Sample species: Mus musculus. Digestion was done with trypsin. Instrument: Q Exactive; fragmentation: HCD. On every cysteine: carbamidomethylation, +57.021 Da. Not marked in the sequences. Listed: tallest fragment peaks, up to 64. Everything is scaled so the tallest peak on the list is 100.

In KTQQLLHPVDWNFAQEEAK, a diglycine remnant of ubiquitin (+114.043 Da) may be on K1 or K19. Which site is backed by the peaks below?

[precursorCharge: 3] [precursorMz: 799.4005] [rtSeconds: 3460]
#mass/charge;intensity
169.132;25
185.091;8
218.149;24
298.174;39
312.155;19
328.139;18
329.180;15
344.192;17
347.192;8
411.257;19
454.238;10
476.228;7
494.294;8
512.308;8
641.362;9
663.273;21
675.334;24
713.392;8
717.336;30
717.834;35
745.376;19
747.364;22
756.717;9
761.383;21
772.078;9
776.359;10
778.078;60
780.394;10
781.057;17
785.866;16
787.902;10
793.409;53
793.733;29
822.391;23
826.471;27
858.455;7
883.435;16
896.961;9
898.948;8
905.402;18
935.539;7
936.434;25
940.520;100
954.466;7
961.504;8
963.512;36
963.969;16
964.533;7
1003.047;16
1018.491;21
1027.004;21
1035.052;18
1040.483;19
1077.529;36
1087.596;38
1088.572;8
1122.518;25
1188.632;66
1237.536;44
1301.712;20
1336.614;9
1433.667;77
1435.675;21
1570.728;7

The modification lies on K1, hence K(gg)TQQLLHPVDWNFAQEEAK. With the modification on K1 there is a fit to y18²⁺ at 1077.529, y10 at 1237.536 and y12 at 1433.667; with it on K19 there is not.

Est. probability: 0.90
Matched peaks: 1433.67 -> y12; 793.41 -> parent-H2O³⁺; 1237.54 -> y10; 1077.53 -> y18²⁺; 717.83 -> y12²⁺ 13C; 717.34 -> y12²⁺; 793.73 -> parent-NH3³⁺; 826.47 -> b6; 936.43 -> y8; 1122.52 -> y9; 218.15 -> y2; 675.33 -> y6; 822.39 -> y7; 1027.00 -> y17²⁺; 1018.49 -> y17-NH3²⁺; 312.16 -> internal PVD; 344.19 -> b2; 785.87 -> y13²⁺; 329.18 -> y3-H2O; 454.24 -> b3-H2O; 787.90 -> b12²⁺; 1336.61 -> y11; 896.96 -> b14²⁺; 713.39 -> b5; 898.95 -> y15²⁺; 347.19 -> y3; 476.23 -> y4; 1570.73 -> y13; 954.47 -> y16-NH3²⁺